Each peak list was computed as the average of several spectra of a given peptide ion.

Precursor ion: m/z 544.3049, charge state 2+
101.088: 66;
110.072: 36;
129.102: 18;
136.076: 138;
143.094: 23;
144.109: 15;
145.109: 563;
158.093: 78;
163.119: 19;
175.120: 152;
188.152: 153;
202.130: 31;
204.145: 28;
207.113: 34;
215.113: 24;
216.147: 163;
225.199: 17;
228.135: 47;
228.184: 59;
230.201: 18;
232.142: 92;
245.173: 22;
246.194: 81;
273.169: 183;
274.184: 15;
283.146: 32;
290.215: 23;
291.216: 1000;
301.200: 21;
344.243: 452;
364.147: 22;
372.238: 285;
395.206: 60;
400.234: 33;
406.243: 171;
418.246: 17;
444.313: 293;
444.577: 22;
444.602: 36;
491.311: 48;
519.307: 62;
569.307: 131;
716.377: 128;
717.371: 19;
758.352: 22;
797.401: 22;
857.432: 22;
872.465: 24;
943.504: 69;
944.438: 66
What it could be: {"(+144.10)-AGVFYDK(+144.10)": 0.99}
PTMs: an iTRAQ 4-plex tag on the N-terminus and an iTRAQ 4-plex tag on K7
Theoretical neutral mass: 1086.5953 Da
Share of listed intensity explained: 69%
Backbone bonds with an ion: 6 of 6
Stretches of unproven order: none
What each peak is: y1 = 291.22 | intact tag = 145.11 | a3 = 344.24 | b3 = 372.24 | b2 = 273.17 | y2 = 406.24 | b1 = 216.15 | a1 = 188.15 | immonium Y = 136.08 | y3 = 569.31 | y4 = 716.38 | b4 = 519.31 | a4 = 491.31 | y6 = 872.47 | a2 = 245.17 | b6 = 797.40 | y4 isotope = 717.37

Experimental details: The origin of the sample is Arabidopsis thaliana. Which fragmentation method? HCD.